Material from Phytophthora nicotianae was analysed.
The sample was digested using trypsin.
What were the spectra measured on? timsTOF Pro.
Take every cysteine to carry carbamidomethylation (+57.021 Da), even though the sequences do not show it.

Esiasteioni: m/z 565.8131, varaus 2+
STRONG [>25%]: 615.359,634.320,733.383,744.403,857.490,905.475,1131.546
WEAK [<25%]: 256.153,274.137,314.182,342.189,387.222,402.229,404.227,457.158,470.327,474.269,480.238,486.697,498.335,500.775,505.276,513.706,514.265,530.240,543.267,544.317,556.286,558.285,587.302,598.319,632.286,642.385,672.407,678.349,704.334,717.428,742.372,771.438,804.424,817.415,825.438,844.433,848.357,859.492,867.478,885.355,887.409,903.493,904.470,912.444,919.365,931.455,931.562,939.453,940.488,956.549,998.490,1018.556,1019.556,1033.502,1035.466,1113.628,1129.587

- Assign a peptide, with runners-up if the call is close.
    SSVLEAQQLR 0.99

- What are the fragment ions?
  274.137 is b3 | 387.222 is b4 | 544.317 is y4 | 587.302 is b6 | 598.319 is y5-NH3 | 615.359 is y5 | 744.403 is y6 | 857.490 is y7 | 956.549 is y8

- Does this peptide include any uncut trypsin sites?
  No.

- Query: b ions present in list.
  b3, b4 and b6.